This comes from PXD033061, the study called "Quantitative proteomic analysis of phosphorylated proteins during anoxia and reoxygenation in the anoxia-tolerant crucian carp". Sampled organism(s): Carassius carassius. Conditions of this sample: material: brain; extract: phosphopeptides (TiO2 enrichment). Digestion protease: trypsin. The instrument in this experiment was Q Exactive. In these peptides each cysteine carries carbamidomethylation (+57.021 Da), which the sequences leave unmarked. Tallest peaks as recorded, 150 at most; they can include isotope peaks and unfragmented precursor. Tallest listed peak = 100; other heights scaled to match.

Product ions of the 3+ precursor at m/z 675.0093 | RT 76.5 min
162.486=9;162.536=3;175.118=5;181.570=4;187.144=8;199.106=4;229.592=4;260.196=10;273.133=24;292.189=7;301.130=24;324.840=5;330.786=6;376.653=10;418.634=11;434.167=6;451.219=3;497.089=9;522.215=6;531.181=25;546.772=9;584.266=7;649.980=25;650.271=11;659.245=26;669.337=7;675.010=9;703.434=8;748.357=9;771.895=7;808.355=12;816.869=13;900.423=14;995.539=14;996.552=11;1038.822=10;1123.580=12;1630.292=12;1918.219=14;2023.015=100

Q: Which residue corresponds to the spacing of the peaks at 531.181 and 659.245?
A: It works out to 128.064, which fits glutamine (Q) (residue mass 128.059).

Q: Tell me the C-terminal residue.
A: Lysine, K.

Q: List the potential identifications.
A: HYDDQKLQEYTQTILK
How sure: confident, 99%
Alternatives: none

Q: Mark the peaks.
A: 260.196 y2; 187.144 y3++; 703.434 y6; 995.539 y8; 1123.580 y9; 301.130 b2; 531.181 b4; 659.245 b5; 900.423 b7; 816.869 b13-H2O++; 273.133 a2; 669.337 parent-NH3+++; 675.010 parent+++; 2023.015 parent; 522.215 internal QEYT

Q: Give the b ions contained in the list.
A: b2, b4, b5 and b7.